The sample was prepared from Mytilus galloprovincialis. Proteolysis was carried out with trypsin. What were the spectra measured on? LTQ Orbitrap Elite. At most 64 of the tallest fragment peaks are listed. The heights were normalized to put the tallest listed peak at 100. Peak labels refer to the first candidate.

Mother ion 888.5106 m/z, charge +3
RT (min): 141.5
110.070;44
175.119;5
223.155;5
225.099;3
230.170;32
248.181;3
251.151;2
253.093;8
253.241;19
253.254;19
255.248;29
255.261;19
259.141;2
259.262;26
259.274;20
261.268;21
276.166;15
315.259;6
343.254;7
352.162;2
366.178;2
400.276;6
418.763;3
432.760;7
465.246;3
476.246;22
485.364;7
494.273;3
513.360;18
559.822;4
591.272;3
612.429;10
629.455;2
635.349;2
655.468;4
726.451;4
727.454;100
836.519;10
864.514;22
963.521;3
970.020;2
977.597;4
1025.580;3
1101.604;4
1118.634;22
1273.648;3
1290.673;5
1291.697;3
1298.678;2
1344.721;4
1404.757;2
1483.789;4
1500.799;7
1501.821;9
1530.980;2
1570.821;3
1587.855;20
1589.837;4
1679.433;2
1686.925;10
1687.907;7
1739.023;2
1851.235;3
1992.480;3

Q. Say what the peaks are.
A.
175.12	y1
276.17	y2
476.25	y4
591.27	y5
1118.63	y8
559.82	y8^2+
1290.67	y10
1587.86	y13
1686.93	y14
343.25	b1
400.28	b2
513.36	b3
612.43	b4
727.45	b5
864.51	b6
432.76	b6^2+
977.60	b7
259.14	y2-NH3
1101.60	y8-NH3
1273.65	y10-NH3
1483.79	y12-NH3
1570.82	y13-NH3
315.26	a1
485.36	a3
836.52	a6
223.16	HI-CO internal
225.10	DH-CO internal
251.15	HI internal
253.09	DH internal
352.16	VDH internal
366.18	DHI internal
465.25	LVDH internal
110.07	immonium H
230.17	tag ion

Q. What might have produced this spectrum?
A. [+229.1629]-IGLVDHIVSPLGDGLK[+229.1629]DAETR
Est. probability: 99%

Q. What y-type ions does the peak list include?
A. y1, y2, y4, y5, y8, y10, y13 and y14.

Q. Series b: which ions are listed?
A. b1, b2, b3, b4, b5, b6 and b7.

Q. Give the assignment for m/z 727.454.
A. The m/z 727.454 peak is b5, meaning the first 5 residues (IGLVD), charge 1+.

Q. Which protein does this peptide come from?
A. Trifunctional enzyme subunit alpha, mitochondrial (MGAL_10B033388, A0A8B6CMG1), residues 214 to 234.